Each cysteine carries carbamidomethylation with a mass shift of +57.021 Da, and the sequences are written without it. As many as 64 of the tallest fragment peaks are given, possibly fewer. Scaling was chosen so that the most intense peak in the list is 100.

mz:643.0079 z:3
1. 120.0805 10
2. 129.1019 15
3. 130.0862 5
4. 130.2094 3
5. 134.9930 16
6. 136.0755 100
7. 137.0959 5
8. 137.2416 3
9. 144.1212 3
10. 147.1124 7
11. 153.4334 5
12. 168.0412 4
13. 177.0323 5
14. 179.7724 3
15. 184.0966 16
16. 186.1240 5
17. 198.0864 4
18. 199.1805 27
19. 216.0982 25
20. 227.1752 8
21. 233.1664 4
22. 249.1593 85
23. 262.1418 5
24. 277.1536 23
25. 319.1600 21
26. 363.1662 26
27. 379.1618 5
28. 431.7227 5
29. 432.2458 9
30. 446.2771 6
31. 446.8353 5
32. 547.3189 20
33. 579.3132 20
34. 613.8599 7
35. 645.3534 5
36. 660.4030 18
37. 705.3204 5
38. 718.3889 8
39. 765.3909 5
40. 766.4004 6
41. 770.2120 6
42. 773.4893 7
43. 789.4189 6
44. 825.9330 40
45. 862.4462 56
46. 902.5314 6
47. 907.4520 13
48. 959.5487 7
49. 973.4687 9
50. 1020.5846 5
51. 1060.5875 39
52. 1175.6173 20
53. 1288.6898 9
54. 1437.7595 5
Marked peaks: y1 +K (147.1124) | y2 +D (262.1418) | y3 +G (319.1600) | y4 +L (432.2458) | y5 +F (579.3132) | y6 +W (765.3909) | y7 +P (862.4462) | y7++ (431.7227) | y10 +GKQ (1175.6173) | y11 +L (1288.6898) | y12++ +F (718.3889) | y14++ +SQ (825.9330) | b2 +LY (277.1536) | y1-H2O (129.1019) | y1-NH3 (130.0862) | y8-NH3 (973.4687) | a2 (249.1593) | internal GK (186.1240) | internal SQ-H2O (198.0864) | internal SQ (216.0982) | internal SQF (363.1662) | internal YSQ (379.1618) | internal FLGK (446.2771) | imm. F (120.0805) | imm. Y (136.0755)
Likeliest peptide: LYSQFLGKQPWFLGDK (prob. 99%)
Precursor mass error: -1.1 ppm
Share of listed intensity explained: 67%
Backbone bonds with an ion: 11 of 15
Protein match: Glutathione S-transferase Mu 2 (GSTM2, P28161)
Location: 137-152
Observed mass: 1926.002 Da

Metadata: Taxon: Homo sapiens. Conditions of this sample: strain: HEK293; material: cells; method: affinity purification LC-MS/MS, Q Exactive. Digest: trypsin. Peptides were fragmented with HCD.